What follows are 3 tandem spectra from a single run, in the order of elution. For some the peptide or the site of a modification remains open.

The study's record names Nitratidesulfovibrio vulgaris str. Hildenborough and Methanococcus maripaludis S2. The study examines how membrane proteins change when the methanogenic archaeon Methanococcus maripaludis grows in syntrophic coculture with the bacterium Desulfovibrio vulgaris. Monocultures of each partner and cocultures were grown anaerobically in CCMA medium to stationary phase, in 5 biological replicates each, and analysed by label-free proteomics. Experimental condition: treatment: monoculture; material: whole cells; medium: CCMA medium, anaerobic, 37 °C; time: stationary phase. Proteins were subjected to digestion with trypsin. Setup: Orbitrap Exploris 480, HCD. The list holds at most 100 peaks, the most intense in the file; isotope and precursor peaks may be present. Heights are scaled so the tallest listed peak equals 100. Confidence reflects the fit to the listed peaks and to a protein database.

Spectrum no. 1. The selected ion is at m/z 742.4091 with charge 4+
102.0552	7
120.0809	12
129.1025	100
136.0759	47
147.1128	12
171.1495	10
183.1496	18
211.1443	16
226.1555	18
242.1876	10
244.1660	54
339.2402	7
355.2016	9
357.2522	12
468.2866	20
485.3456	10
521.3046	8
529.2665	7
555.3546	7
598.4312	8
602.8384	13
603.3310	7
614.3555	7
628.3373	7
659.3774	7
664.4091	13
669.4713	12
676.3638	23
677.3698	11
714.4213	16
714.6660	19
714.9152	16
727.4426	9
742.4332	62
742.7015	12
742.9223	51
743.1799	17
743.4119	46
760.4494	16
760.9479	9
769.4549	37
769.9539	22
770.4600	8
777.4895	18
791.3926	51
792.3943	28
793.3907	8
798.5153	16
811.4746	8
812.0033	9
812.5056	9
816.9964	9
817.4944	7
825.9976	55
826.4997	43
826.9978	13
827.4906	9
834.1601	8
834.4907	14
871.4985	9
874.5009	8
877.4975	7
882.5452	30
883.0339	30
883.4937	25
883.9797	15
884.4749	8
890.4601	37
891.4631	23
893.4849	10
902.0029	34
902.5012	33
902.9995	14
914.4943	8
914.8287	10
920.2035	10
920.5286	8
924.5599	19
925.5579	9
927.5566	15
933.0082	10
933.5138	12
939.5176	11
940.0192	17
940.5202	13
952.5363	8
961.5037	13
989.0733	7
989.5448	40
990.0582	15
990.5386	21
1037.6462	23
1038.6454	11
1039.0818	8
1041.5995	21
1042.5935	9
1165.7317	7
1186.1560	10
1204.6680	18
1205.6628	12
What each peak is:
129.1025  y1-H2O
791.3926  y8
989.5448  y10
890.4601  y9
792.3943  y8 M+1
676.3638  y7
891.4631  y9 M+1
183.1496  a2
940.0192  b17++
211.1443  b2
940.5202  b17++ M+1
147.1128  y1
677.3698  y7 M+1
793.3907  y8 M+2
1039.0818  b19++
102.0552  imm E
ID: IPLVDKVN(deam)IDEIKDGDIVVVDGNTGTVK
Reliability: possible
Next best: IPLVDKVNIDEIKDGDIVVVDGNTGTVK selected as M+1 - unlikely

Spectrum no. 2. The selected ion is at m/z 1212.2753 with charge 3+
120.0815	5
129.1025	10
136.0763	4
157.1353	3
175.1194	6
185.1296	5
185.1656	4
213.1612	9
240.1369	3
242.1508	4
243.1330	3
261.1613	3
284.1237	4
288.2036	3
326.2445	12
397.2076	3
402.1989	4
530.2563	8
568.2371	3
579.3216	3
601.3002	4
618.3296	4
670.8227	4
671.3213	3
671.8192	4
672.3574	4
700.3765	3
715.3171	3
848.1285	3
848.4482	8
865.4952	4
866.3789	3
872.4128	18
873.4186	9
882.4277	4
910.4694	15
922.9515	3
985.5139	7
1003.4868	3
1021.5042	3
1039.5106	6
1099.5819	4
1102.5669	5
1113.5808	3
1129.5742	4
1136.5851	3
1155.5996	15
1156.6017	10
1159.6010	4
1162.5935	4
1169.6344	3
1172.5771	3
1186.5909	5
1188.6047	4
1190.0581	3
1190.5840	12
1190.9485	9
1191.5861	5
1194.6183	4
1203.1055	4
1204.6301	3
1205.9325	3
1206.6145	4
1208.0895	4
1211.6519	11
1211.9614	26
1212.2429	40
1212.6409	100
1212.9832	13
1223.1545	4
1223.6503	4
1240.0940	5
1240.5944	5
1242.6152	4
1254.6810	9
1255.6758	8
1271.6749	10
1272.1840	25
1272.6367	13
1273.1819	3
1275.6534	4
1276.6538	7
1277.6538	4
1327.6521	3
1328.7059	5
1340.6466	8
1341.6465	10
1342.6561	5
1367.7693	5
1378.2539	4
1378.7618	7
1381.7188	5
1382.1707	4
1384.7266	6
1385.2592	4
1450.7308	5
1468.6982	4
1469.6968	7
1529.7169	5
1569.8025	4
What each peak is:
872.4128  y7
1155.5996  y10
1156.6017  y10 M+1
1254.6810  y11
873.4186  y7 M+1
1255.6758  y11 M+1
985.5139  y8
175.1194  y1
120.0815  imm F
1367.7693  y12
402.1989  b4
866.3789  b8
568.2371  b11++
1205.9325  precursor-NH3+++
1190.0581  b21++
288.2036  y2
ID: TGKDFGEMGPDEIEM(ox)ILEEKIVGLIPEDENIR selected as M+2
Reliability: likely
Next best: TGKDFGEM(ox)GPDEIEMILEEKIVGLIPEDENIR selected as M+2 - unlikely
Protein's organism: Methanococcus maripaludis

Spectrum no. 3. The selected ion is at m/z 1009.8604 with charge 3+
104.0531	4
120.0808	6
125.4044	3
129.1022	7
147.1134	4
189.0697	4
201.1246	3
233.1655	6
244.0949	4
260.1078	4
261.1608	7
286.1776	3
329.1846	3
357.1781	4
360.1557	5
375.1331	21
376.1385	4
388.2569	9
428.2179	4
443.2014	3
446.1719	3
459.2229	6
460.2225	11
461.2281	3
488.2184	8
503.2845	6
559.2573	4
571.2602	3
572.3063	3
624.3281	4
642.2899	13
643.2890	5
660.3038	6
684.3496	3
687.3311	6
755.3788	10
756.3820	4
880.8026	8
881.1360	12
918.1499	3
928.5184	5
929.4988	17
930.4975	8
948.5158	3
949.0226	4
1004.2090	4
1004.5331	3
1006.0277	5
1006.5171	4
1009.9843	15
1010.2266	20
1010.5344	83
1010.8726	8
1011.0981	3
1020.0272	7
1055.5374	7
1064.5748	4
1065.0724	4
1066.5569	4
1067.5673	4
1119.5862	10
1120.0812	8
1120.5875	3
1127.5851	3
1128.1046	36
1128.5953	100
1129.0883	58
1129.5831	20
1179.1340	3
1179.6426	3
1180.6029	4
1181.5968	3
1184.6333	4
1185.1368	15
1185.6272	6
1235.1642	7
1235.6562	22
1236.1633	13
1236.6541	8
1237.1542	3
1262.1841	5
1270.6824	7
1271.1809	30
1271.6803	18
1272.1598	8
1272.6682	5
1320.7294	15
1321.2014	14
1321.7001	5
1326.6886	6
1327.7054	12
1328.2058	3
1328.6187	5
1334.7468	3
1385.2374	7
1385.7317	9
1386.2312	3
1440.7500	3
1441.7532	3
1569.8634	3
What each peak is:
1128.1046  y20++
375.1331  b4
929.4988  y9
642.2899  b7-H2O
460.2225  a5
1119.5862  y20-NH3++
755.3788  b8-H2O
388.2569  y4
930.4975  y9 M+1
1120.0812  y20-NH3++ M+1
488.2184  b5
129.1022  y1-H2O
1235.1642  y22++
1270.6824  y23++
1326.6886  b13-H2O
459.2229  int(PFDV)
503.2845  y5
120.0808  imm F
660.3038  b7
1006.0277  y18++
360.1557  int(PFD)
643.2890  b7-H2O M+1
949.0226  y17++ M+1
1066.5569  y10
147.1134  y1
376.1385  b4 M+1
357.1781  int(GADI)
1180.6029  y11
104.0531  imm M
189.0697  b2
260.1078  b3
244.0949  int(GAD)
756.3820  b8-H2O M+1
559.2573  b6
1184.6333  y21++
1067.5673  y10 M+1
1440.7500  y13
461.2281  a5 M+1
286.1776  int(IAT)
572.3063  int(PFDVL)
948.5158  y17++
201.1246  y2-NH3
1181.5968  y11 M+1
1441.7532  y13 M+1
1120.5875  y20-NH3++ M+2
ID: MGADIATIPFDVLDKLFNHPLTDN(deam)GIAK
Reliability: possible
Next best: MGADIATIPFDVIDKLFNHPLTDN(deam)GIAK - unlikely